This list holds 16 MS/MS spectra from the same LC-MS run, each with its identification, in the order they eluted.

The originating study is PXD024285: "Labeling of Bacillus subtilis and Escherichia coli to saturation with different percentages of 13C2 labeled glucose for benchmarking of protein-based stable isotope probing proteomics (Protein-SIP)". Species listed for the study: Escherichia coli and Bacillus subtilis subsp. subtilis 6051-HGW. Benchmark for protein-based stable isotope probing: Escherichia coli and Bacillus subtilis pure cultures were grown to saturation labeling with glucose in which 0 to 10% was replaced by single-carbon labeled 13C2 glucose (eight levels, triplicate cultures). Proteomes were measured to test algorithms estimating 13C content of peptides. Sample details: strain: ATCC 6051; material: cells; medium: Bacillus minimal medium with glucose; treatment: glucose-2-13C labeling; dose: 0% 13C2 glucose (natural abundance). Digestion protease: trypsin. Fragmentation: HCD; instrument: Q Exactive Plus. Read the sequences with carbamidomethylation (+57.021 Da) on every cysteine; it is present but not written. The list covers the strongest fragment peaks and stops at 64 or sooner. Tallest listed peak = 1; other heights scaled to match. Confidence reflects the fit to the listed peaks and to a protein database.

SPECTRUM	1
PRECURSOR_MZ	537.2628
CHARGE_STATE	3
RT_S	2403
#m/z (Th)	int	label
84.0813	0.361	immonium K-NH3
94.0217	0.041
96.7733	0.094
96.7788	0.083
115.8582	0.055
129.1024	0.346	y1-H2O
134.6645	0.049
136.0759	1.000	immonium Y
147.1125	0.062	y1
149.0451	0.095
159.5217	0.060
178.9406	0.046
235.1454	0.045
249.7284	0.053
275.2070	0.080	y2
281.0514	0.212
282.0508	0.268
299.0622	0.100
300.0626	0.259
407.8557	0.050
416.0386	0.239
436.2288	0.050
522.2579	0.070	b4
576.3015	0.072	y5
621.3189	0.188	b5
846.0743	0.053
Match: KETYVYSYDADKK
Match probability: 0.90
Precursor mass error: -0.4 ppm; Cleavages seen: 5 of 12; Observed mass: 1608.767 Da

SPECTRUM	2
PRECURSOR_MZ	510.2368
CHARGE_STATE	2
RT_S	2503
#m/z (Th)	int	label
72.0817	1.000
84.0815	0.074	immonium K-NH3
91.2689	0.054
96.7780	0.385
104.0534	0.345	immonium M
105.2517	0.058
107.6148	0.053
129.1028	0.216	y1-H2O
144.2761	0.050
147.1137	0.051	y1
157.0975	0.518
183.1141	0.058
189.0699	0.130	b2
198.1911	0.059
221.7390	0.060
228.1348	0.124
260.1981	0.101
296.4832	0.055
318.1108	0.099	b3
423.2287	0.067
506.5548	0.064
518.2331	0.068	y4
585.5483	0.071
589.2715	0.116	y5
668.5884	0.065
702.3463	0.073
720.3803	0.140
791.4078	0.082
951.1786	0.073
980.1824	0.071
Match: MGELANCPK
Match probability: 0.99
Precursor mass error: +1.4 ppm; Cleavages seen: 5 of 8; Observed mass: 1018.459 Da

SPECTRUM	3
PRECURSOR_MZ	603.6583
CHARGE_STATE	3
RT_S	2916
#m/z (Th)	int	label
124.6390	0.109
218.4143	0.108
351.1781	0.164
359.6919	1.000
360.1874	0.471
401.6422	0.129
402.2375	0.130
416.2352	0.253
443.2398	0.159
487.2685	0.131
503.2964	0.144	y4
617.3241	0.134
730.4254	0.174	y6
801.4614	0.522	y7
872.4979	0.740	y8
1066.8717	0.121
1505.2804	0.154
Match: [Acetyl]-M[Oxidation]RINHNIAALNTLNR
Match probability: 0.90
Precursor mass error: +3.1 ppm; Cleavages seen: 4 of 14; Observed mass: 1807.953 Da

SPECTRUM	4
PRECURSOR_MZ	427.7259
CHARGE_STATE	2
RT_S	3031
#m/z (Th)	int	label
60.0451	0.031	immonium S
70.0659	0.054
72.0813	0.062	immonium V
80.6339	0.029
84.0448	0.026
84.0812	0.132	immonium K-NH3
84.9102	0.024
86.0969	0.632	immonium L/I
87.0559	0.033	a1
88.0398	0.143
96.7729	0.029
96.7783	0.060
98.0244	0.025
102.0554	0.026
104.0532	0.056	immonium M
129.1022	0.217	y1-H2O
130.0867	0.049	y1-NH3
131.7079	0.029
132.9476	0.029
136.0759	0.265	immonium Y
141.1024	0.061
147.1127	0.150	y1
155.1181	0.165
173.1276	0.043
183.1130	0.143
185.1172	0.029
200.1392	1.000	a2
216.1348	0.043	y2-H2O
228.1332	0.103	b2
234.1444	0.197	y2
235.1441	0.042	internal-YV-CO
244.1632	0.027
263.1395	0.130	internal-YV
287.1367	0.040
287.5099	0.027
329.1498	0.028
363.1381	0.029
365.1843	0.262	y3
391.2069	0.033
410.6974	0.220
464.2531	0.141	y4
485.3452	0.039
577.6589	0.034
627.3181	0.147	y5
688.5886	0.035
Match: NIYVMSK
Match probability: 0.99
Precursor mass error: +0.6 ppm; Cleavages seen: 5 of 6; Observed mass: 853.437 Da

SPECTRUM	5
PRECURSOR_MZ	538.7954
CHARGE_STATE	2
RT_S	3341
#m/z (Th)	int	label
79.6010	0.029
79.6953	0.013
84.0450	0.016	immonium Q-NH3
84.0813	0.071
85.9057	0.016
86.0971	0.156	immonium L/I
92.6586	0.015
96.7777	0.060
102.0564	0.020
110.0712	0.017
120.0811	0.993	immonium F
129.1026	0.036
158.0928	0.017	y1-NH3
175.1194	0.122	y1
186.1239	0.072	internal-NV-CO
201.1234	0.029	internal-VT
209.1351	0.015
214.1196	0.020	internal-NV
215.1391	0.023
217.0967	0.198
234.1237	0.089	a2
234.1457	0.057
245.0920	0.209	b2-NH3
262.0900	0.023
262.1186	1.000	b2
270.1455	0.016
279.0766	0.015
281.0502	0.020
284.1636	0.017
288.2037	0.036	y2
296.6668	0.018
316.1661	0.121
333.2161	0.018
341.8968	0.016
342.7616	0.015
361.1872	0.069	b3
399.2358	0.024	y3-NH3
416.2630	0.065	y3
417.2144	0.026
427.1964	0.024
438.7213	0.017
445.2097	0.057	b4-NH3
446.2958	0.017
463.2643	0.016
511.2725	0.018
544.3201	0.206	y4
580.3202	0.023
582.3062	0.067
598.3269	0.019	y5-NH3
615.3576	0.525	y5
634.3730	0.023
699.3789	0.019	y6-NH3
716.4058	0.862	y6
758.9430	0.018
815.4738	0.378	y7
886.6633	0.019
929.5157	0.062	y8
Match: FNVTAQQIR
Match probability: 0.99
Precursor mass error: -1.1 ppm; Cleavages seen: 8 of 8; Observed mass: 1075.576 Da

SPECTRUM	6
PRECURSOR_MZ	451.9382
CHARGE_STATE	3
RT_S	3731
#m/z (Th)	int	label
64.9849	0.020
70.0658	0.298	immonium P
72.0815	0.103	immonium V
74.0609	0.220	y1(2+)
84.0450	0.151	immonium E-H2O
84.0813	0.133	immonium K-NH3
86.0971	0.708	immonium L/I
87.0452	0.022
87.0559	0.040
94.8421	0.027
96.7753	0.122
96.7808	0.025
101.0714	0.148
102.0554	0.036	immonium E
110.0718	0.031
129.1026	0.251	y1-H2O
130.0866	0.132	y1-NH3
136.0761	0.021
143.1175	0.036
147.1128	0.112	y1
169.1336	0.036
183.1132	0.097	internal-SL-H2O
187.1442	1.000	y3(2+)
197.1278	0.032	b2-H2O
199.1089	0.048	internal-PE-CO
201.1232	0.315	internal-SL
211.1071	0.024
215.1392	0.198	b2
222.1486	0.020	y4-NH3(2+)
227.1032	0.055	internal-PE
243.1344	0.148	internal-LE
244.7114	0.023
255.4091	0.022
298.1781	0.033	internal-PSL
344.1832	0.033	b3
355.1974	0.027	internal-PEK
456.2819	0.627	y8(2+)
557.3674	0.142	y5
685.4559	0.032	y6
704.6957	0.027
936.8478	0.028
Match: TLEVPEKPSLIK
Match probability: 0.99
Precursor mass error: +0.9 ppm; Cleavages seen: 7 of 11; Observed mass: 1352.793 Da

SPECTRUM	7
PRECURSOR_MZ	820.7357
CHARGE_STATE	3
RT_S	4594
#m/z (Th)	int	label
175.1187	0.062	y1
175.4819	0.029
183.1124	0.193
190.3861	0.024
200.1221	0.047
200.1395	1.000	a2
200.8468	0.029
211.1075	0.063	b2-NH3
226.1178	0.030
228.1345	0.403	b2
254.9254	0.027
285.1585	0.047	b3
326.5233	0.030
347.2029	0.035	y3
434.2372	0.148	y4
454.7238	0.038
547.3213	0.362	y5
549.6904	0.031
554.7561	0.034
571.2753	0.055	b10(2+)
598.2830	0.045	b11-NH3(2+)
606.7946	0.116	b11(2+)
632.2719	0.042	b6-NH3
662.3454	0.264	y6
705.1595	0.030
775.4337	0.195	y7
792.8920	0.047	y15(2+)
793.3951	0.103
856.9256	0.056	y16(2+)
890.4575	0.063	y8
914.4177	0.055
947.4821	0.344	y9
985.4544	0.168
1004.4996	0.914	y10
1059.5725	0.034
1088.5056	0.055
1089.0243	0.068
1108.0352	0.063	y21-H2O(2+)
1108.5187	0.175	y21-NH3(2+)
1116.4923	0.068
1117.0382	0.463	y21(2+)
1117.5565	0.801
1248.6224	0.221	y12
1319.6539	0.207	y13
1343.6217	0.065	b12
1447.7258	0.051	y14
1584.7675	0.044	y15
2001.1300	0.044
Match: NLGSNYVQHQAMLGGDIDISATR
Match probability: 0.99
Precursor mass error: -0.4 ppm; Cleavages seen: 17 of 22; Observed mass: 2459.185 Da

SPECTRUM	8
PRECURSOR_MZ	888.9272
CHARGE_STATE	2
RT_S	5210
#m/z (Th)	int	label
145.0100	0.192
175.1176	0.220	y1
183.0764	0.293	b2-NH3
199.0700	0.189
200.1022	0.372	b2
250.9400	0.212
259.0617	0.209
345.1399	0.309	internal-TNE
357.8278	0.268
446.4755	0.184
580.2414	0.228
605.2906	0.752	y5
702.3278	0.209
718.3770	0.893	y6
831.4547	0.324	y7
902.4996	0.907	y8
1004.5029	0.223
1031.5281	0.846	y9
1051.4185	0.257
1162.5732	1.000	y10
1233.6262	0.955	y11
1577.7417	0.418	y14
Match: AQTNEAMEALIAETER
Match probability: 0.99
Precursor mass error: +2.2 ppm; Cleavages seen: 9 of 15; Observed mass: 1775.840 Da

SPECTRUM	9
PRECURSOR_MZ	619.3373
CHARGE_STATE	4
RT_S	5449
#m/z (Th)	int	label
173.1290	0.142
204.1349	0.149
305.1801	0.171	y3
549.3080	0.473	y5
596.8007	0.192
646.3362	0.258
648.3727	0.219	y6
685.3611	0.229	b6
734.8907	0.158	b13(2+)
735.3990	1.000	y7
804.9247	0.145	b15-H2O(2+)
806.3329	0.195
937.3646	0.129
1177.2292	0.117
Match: EKEQAVSALREQVASLSVMIASK
Match probability: 0.90
Precursor mass error: -0.4 ppm; Cleavages seen: 6 of 22; Observed mass: 2473.320 Da

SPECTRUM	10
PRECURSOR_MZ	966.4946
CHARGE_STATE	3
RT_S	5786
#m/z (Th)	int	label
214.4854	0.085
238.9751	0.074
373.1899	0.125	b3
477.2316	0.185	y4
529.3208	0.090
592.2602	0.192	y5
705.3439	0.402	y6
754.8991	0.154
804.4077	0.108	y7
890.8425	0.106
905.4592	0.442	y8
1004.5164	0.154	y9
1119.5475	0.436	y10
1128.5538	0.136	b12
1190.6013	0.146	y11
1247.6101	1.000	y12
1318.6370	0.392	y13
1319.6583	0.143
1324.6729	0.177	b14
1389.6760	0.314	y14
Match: VLCLASGGGQQGPVLAAAGADVTVLDNSEK
Match probability: 0.90
Precursor mass error: +0.7 ppm; Cleavages seen: 14 of 29; Observed mass: 2896.462 Da

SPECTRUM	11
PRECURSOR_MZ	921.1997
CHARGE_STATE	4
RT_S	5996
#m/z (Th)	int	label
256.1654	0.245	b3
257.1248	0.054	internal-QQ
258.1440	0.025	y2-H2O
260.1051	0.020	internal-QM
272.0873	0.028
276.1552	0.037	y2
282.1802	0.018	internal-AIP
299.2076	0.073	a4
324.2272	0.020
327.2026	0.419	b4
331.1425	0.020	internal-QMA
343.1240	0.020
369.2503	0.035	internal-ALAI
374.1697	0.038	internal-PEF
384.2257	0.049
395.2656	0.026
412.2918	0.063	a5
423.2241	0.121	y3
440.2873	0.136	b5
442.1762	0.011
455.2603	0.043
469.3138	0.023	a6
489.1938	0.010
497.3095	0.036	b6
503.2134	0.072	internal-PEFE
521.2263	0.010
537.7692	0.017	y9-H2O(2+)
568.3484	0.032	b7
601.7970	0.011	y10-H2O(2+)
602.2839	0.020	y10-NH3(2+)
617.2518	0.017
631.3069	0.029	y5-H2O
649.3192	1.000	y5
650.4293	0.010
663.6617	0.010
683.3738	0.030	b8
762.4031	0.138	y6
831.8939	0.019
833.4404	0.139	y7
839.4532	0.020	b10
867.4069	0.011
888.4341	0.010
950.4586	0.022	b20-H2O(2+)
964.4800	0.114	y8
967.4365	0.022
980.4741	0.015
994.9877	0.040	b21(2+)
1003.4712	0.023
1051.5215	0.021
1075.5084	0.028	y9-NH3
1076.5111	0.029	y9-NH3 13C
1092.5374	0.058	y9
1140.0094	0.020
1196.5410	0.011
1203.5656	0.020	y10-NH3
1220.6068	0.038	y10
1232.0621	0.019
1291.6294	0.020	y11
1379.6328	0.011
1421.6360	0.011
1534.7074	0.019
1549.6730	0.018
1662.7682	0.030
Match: AALAIGADGVM[Oxidation]AEVHPDPSVALSDSAQQMAIPEFEK
Match probability: 0.98
Precursor mass error: -0.1 ppm; Cleavages seen: 17 of 35; Observed mass: 3680.770 Da

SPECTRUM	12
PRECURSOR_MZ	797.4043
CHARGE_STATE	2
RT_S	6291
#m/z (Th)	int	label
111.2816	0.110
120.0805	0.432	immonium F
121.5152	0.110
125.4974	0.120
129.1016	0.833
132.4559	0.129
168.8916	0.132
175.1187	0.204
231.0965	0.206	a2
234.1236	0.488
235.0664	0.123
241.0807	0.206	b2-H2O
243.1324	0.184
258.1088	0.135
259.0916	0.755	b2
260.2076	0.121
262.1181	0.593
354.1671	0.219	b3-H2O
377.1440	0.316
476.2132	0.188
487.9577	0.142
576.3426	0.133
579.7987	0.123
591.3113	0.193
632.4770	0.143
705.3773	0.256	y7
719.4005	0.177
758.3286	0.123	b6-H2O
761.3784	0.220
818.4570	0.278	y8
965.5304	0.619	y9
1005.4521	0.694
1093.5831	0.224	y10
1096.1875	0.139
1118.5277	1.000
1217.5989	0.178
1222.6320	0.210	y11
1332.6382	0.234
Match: EEIEQFLTDSLAKA
Match probability: 0.90
Precursor mass error: +0.4 ppm; Cleavages seen: 6 of 13; Observed mass: 1592.794 Da

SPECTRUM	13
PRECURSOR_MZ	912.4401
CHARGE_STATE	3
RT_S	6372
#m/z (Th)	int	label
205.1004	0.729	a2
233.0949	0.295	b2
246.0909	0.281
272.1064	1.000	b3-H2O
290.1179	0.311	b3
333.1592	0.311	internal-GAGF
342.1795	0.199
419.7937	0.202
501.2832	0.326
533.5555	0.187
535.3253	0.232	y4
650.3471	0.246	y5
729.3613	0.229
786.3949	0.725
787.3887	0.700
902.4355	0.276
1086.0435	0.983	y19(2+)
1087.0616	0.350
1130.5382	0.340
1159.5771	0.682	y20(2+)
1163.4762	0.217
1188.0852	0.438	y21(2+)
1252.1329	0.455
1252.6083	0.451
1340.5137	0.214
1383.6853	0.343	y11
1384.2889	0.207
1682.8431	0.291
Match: MTGAGFGGCTISIVKDEFVDDFIQK
Match probability: 0.90
Precursor mass error: +0.1 ppm; Cleavages seen: 8 of 24; Observed mass: 2734.298 Da

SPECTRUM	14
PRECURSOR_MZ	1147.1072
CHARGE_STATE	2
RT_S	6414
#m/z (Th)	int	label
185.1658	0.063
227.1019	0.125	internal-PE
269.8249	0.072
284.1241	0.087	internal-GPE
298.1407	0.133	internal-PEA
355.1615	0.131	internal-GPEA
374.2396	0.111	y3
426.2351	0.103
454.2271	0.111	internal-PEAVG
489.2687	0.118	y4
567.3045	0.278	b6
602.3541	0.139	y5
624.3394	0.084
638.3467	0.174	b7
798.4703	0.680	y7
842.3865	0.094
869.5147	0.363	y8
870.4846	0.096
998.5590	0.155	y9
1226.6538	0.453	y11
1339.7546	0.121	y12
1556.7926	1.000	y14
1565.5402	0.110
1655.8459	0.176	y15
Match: IAVGPEAVGCIDIEAPVIDNLK
Match probability: 0.99
Precursor mass error: -1.6 ppm; Cleavages seen: 11 of 21; Observed mass: 2292.200 Da

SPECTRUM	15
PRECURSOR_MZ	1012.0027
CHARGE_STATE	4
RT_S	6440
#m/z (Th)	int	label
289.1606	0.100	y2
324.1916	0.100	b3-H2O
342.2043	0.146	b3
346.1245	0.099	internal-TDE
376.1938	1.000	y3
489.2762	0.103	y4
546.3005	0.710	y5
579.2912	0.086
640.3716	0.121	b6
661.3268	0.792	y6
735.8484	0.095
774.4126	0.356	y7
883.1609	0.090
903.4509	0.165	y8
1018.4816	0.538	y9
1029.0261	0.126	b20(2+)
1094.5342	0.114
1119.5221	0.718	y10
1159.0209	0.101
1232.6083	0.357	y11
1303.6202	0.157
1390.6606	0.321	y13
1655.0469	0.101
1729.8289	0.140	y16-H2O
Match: ELVVQAGNTGTQDKATDLQSIQDEISALTDEIDGISNR
Match probability: 0.90
Precursor mass error: +1.1 ppm; Cleavages seen: 14 of 37; Observed mass: 4043.982 Da

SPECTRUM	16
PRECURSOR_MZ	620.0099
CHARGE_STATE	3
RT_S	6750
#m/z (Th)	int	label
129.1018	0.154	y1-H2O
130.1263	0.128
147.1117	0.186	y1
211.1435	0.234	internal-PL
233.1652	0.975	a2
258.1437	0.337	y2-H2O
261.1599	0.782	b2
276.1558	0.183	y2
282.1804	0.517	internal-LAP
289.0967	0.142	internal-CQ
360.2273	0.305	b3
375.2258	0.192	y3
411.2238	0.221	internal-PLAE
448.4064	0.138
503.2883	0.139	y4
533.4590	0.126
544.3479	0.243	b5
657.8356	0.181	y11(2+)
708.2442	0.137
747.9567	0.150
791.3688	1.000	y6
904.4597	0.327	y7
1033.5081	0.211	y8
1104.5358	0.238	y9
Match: LFVLAPLAEICQQVEK
Match probability: 0.99
Precursor mass error: +0.5 ppm; Cleavages seen: 11 of 15; Observed mass: 1857.008 Da